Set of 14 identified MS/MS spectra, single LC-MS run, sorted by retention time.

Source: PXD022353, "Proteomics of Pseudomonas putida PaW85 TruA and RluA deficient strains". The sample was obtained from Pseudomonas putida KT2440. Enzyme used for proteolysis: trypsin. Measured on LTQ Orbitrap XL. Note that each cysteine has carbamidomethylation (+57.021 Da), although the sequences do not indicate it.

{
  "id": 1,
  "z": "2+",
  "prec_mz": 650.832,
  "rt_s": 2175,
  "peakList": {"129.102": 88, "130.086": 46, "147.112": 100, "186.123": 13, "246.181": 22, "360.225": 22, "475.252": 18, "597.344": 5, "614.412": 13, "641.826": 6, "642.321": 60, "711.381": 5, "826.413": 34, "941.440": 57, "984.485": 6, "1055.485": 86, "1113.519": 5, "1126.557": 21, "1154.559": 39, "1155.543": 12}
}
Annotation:
147.112  y1
246.181  y2
360.225  y3
475.252  y4
597.344  b5
711.381  b6
826.413  b7
941.440  b8
1055.485  b9
1154.559  b10
129.102  y1-18
130.086  y1-17
1126.557  y10-18
641.826  precursor-18^2
642.321  precursor-17^2
Leading candidate: RVNNLNDDNVK (prob. 99%)
Theoretical neutral mass: 1299.6531 Da | Measured neutral mass: 1299.649 Da

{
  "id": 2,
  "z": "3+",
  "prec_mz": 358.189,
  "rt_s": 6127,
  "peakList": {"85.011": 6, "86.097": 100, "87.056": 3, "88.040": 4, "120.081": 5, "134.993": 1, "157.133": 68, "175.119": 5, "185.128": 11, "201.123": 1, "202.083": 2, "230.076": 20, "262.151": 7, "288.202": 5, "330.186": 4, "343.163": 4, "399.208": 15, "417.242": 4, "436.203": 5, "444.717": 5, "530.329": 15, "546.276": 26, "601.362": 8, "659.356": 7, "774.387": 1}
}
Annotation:
175.119  y1
262.151  y2
399.208  y3
546.276  y4
659.356  y5
330.186  y5^2
774.387  y6
444.717  y7^2
185.128  b2
436.203  y7-17^2
157.133  a2
202.083  internal ND-28
230.076  internal ND
343.163  internal IND
86.097  imm(L/I)
87.056  imm(N)
88.040  imm(D)
120.081  imm(F)
Leading candidate: AINDIFHSR (prob. 99%)
Theoretical neutral mass: 1071.5461 Da | Measured neutral mass: 1071.545 Da

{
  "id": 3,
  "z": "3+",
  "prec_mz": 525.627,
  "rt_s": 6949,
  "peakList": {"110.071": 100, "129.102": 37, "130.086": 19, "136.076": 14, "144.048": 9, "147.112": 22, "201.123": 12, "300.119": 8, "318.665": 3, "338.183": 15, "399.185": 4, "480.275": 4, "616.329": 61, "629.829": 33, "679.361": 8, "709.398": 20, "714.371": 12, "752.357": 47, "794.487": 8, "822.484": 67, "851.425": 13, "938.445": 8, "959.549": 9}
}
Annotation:
147.112  y1
616.329  y6
709.398  b7
822.484  b8
959.549  b9
480.275  b9^2
629.829  b12^2
679.361  b13^2
129.102  y1-18
130.086  y1-17
201.123  y2-17
794.487  a8
300.119  internal PSD
399.185  internal PSDV
110.071  imm(H)
Leading candidate: [Gln->pyro-Glu]-QLRGASLLHPSDVAK (prob. 90%)
Theoretical neutral mass: 1573.8576 Da | Measured neutral mass: 1573.859 Da

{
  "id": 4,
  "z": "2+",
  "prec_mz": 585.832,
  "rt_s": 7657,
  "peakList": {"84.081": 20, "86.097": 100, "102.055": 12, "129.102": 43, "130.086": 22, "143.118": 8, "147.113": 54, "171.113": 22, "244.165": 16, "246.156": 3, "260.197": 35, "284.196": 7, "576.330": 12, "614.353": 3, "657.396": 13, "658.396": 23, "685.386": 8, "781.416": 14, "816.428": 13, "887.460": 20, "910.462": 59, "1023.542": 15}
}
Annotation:
147.113  y1
244.165  y2
614.353  y6
685.386  y7
816.428  y8
887.460  y9
171.113  b2
284.196  b3
129.102  y1-18
130.086  y1-17
143.118  a2
84.081  imm(K-17)
86.097  imm(L/I)
102.055  imm(E)
Leading candidate: VAIAMAIAGEPK (prob. 99%)
Theoretical neutral mass: 1169.6478 Da | Measured neutral mass: 1169.649 Da

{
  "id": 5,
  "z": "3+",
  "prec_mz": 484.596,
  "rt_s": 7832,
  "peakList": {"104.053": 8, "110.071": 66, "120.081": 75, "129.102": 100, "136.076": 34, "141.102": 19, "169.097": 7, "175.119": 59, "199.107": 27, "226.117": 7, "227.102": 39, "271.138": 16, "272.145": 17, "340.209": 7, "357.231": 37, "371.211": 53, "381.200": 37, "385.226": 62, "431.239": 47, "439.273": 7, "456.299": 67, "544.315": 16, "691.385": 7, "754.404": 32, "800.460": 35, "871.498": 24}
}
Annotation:
175.119  y1
431.239  y4
544.315  y5
691.385  y6
227.102  b2
381.200  b7^2
199.107  a2
110.071  imm(H)
120.081  imm(F)
Leading candidate: PEILGHNFIAGQR (prob. 90%)
Theoretical neutral mass: 1450.7681 Da | Measured neutral mass: 1450.766 Da

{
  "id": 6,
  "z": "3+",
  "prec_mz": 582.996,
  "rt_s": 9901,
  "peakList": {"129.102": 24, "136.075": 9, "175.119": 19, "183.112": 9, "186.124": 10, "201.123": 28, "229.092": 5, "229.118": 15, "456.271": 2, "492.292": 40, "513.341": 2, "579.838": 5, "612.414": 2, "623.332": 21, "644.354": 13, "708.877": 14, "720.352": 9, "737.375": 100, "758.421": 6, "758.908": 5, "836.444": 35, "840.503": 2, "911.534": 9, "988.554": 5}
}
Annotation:
175.119  y1
492.292  y4
623.332  y5
737.375  y6
836.444  y7
186.124  b2
513.341  b5
612.414  b6
840.503  b8
911.534  b9
456.271  b9^2
720.352  y6-17
229.092  internal NN
Leading candidate: GKITLVNNAVNMGFIR (prob. 99%)
Theoretical neutral mass: 1745.9611 Da | Measured neutral mass: 1745.966 Da

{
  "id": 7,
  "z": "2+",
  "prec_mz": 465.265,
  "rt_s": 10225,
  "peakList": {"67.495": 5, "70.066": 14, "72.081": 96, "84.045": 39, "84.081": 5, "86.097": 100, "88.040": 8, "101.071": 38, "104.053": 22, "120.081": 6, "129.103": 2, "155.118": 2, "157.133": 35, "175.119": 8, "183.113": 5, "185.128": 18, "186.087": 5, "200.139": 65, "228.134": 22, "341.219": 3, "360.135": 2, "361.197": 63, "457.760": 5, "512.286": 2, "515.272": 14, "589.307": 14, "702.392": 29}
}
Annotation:
175.119  y1
361.197  y2
589.307  y4
702.392  y5
228.134  b2
341.219  b3
200.139  a2
86.097  imm(L/I)
88.040  imm(D)
Leading candidate: NLLIDWR (prob. 95%)
Theoretical neutral mass: 928.5131 Da | Measured neutral mass: 928.515 Da

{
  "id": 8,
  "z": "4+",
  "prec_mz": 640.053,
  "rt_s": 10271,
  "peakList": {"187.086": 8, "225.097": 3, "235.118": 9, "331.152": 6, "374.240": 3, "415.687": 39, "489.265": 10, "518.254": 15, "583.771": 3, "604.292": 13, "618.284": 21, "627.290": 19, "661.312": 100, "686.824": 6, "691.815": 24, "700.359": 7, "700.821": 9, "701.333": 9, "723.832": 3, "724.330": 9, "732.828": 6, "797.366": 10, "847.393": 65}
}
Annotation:
374.240  y3
489.265  y4
604.292  y5
661.312  y6
847.393  y7
732.828  b13^2
415.687  y7-17^2
331.152  b3-18
723.832  b13-18^2
797.366  b14-18^2
225.097  internal HS
235.118  internal PH
Leading candidate: NPHSFINTTPHMSFVWGDDNIK (prob. 90%)
Theoretical neutral mass: 2556.1856 Da | Measured neutral mass: 2556.183 Da

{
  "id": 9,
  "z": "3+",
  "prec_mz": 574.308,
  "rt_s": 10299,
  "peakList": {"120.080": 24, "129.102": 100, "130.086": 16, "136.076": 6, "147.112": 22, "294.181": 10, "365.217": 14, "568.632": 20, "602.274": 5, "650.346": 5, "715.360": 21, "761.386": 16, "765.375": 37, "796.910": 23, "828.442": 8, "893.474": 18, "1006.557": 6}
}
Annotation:
147.112  y1
294.181  y2
365.217  y3
650.346  y6
765.375  y7
893.474  y8
1006.557  y9
761.386  y14^2
796.910  y15^2
602.274  b6
715.360  b7
828.442  b8
129.102  y1-18
130.086  y1-17
568.632  precursor-17^3
120.080  imm(F)
Leading candidate: KASEDALLKDAVDAFK (prob. 99%)
Theoretical neutral mass: 1719.9043 Da | Measured neutral mass: 1719.902 Da

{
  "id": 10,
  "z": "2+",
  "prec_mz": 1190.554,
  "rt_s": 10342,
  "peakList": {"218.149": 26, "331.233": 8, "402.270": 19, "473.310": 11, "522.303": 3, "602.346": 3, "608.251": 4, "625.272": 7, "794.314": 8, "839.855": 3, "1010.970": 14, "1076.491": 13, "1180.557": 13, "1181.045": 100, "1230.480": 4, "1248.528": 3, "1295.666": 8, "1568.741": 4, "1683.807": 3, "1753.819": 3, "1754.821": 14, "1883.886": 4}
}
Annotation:
218.149  y2
331.233  y3
402.270  y4
473.310  y5
602.346  y6
1753.819  y16
625.272  b10^2
1010.970  y18-18^2
1076.491  y19-18^2
Leading candidate: [Gln->pyro-Glu]-QVMREADCLYTEAEVEAAIAK (prob. 90%)
Theoretical neutral mass: 2379.1086 Da | Measured neutral mass: 2379.093 Da

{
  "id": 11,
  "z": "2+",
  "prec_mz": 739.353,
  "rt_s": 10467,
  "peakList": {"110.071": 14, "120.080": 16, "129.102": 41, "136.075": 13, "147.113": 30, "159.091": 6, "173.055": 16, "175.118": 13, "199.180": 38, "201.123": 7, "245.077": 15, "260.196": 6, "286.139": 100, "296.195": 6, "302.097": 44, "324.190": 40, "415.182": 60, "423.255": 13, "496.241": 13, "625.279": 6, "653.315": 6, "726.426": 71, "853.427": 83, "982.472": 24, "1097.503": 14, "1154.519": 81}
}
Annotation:
147.113  y1
260.196  y2
423.255  y3
653.315  y5
853.427  y7
982.472  y8
1097.503  y9
1154.519  y10
324.190  b3
496.241  b5
625.279  b6
129.102  y1-18
296.195  a3
173.055  internal GD
201.123  internal IS
245.077  internal DE
286.139  internal IGD
302.097  internal GDE
415.182  internal IGDE
136.075  imm(Y)
Leading candidate: [Gln->pyro-Glu]-QVIGDEISDDYIK (prob. 99%)
Theoretical neutral mass: 1476.6984 Da | Measured neutral mass: 1476.691 Da

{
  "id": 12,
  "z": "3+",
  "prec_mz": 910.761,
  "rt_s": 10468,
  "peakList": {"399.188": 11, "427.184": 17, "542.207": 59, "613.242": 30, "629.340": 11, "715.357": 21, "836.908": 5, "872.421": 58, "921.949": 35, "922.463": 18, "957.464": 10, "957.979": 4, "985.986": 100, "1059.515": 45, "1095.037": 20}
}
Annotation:
629.340  y12^2
715.357  y14^2
836.908  y16^2
872.421  y17^2
921.949  y18^2
957.464  y19^2
985.986  y20^2
1059.515  y21^2
1095.037  y22^2
427.184  b4
542.207  b5
613.242  b6
399.188  a4
Leading candidate: [Gln->pyro-Glu]-QSDLDAFGAVAQDGDQAGADRLVSQGR (prob. 90%)
Theoretical neutral mass: 2729.2641 Da | Measured neutral mass: 2729.261 Da

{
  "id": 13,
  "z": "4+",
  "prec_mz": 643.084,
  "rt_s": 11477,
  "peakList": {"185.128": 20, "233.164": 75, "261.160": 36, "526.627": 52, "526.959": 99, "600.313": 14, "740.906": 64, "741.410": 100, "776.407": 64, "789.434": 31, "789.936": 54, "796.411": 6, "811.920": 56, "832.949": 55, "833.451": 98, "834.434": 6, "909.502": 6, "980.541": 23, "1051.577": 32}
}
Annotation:
796.411  y7
909.502  y8
980.541  y9
1051.577  y10
776.407  y16^2
811.920  y17^2
185.128  b2
Leading candidate: AIADSAAFSIAGGGDTLAAIDKYGVSK (prob. 90%)
Theoretical neutral mass: 2568.3071 Da | Measured neutral mass: 2568.307 Da

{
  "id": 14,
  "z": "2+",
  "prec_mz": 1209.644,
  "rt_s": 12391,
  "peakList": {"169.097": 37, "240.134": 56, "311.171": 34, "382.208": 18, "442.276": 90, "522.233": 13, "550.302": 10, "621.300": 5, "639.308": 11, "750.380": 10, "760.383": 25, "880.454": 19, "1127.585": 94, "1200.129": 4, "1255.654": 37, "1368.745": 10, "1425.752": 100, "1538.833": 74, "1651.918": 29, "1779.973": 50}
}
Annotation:
442.276  y4
1127.585  y11
1255.654  y12
1425.752  y14
1538.833  y15
1651.918  y16
1779.973  y17
639.308  b6
880.454  b8
522.233  b5-18
621.300  b6-18
169.097  internal PA
382.208  internal NPAV
Leading candidate: EQNPAVQIIGLQPMEGSAIPGIR (prob. 90%)
Theoretical neutral mass: 2417.2737 Da | Measured neutral mass: 2417.273 Da